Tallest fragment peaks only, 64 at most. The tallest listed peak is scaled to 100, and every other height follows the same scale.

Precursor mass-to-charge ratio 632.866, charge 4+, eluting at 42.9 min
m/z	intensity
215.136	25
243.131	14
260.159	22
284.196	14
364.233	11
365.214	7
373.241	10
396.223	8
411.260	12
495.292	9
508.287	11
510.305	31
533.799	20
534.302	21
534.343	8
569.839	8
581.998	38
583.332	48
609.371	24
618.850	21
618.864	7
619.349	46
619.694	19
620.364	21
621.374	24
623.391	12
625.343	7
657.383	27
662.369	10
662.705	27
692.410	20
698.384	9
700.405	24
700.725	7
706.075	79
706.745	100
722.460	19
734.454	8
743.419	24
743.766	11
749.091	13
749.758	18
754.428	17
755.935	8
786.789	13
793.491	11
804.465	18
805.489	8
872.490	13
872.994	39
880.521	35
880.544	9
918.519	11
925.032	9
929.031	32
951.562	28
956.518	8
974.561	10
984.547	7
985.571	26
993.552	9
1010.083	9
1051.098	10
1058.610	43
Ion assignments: 260.159 [y2], 373.241 [y3], 510.305 [y4], 609.371 [y5], 722.460 [y6], 793.491 [y7], 880.521 [y8], 951.562 [y9], 974.561 [y18++], 1058.610 [y20++], 706.075 [y20+++], 749.091 [y21+++], 786.789 [y22+++], 284.196 [b3], 1010.083 [b20++], 243.131 [y2-NH3], 364.233 [internal-HIL], 396.223 [internal-PALN], 495.292 [internal-PALNV], 623.391 [internal-PALNVK]
First choice: AVLEPALNVKGKEEVASALVHILQ - almost certain, 99%
Modifications: none; Calculated mass: 2527.4374 Da; Intensity explained: 33%; Backbone bonds with an ion: 12 of 23; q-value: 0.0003; Order not shown by the fragments: A1-V2, P5-A6, L7-V15, L23-Q24

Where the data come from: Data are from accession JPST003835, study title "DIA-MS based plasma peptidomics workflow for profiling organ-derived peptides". Sample: Mus musculus. Sample details: material: hippocampus; extract: endogenous peptide extract. The spectra come from peptides that were not subjected to protease digestion. Acquired on timsTOF HT.